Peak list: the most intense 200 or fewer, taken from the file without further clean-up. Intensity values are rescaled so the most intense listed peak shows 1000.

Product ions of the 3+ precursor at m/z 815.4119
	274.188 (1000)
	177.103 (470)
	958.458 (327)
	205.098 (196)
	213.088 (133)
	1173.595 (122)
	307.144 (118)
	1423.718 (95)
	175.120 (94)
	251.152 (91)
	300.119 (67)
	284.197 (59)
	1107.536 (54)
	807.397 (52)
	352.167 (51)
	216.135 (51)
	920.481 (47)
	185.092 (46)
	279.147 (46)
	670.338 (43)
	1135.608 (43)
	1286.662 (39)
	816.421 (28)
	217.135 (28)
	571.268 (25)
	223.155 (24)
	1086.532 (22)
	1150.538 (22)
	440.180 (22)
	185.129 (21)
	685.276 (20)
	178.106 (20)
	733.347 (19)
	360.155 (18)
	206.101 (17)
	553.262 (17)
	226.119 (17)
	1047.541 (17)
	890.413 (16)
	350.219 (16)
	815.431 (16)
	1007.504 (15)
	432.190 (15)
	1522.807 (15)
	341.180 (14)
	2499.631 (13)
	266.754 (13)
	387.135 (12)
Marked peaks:
m/z 175.120: y1
m/z 274.188: y2
m/z 733.347: y6
m/z 958.458: y8
m/z 1173.595: y10
m/z 1286.662: y11
m/z 1423.718: y12
m/z 1522.807: y13
m/z 205.098: b2
m/z 352.167: b3
m/z 177.103: a2
m/z 185.092: PD-CO internal
m/z 213.088: PD internal
m/z 216.135: SK internal
m/z 223.155: HL-CO internal
m/z 226.119: PQ internal
m/z 251.152: HL internal
m/z 300.119: PDS internal
m/z 350.219: LVH internal
m/z 360.155: FPD internal
m/z 685.276: PQTNED internal
m/z 178.106: a2 13C
m/z 206.101: b2 13C
Proposed sequence: GFFPDSGTLVHLSKPQTNEDVR [very high, 99%]
PTMs: none | Molecular formula: C108H166N30O35 | Calculated monoisotopic mass: 2443.2132 Da | Backbone bonds with an ion: 10 of 21 | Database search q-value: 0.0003 | Species: Sordaria macrospora | Observed mass: 2443.214 Da | Residues whose order the peaks leave open: G1-F2, P4-L9, S13-K14, P15-Q16, T17-D20

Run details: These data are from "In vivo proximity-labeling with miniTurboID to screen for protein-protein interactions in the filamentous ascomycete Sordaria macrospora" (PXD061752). The specimen is from Sordaria macrospora. The sample: material: mycelium, biotin affinity-enriched proteins; medium: Biomalt maize medium. Proteolysis was carried out with trypsin. The instrument in this experiment was Q Exactive HF. These are deconvoluted peaks, so an ion of higher charge, the precursor included, can appear at its 1+ m/z.